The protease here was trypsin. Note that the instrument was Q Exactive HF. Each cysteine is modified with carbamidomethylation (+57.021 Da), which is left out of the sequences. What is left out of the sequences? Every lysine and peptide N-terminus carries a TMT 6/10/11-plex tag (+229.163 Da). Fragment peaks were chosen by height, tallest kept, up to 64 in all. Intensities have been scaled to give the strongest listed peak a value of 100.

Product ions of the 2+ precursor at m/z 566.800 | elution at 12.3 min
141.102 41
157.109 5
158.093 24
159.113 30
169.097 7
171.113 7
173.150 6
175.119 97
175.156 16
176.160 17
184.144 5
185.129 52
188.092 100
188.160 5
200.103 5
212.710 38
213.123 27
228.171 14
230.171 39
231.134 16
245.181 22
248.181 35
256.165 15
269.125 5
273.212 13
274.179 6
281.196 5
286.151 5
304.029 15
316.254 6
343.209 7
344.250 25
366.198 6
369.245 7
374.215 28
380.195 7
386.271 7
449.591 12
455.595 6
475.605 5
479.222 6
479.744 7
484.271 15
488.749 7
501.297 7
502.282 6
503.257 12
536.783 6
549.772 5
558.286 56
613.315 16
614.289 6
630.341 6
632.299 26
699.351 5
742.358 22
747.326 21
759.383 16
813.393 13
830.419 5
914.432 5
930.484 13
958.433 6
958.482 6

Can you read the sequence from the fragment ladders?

The precursor m/z of 566.800 at charge 2+ translates to a neutral mass of 1131.585 Da.

y fragments, read from the C-terminus, starting with one water and one proton (19.018):
y1 175.119: +156.101 = R
y3 374.215: +199.096 = a gap that may be A + Q (this step gives no order)
y4 503.257: +129.042 = E
y5 632.299: +129.042 = E
y6 747.326: +115.027 = D
What is left from the last y ion to MH+: 385.27 = R with the terminal +229.16

The b-ion series, read from the N-terminus, with a start of 1.007 (one proton):
b1 386.271: +385.264 = R with the terminal +229.16
b2 501.297: +115.026 = D
b3 630.341: +129.044 = E
b4 759.383: +129.042 = E
b5 830.419: +71.036 = A
b6 958.482: +128.063 = Q
Delta mass, final b ion to full peptide (MH+ minus water): 156.10 = R

The peptide matched here is RDEEAQR; its mass is calculated as 1131.584 Da.

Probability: 99%
What each peak is: 175.119 y1 +R; 374.215 y3 +AQ; 503.257 y4 +E; 632.299 y5 +E; 747.326 y6 +D; 386.271 b1 +R; 501.297 b2 +D; 630.341 b3 +E; 759.383 b4 +E; 380.195 b4 2+; 830.419 b5 +A; 958.482 b6 +Q; 479.744 b6 2+; 157.109 y1-H2O; 158.093 y1-NH3; 286.151 y2-NH3; 614.289 y5-H2O; 484.271 b2-NH3; 613.315 b3-NH3; 742.358 b4-NH3; 813.393 b5-NH3; 930.484 a6; 558.286 parent-NH3 2+; 230.171 cleaved tag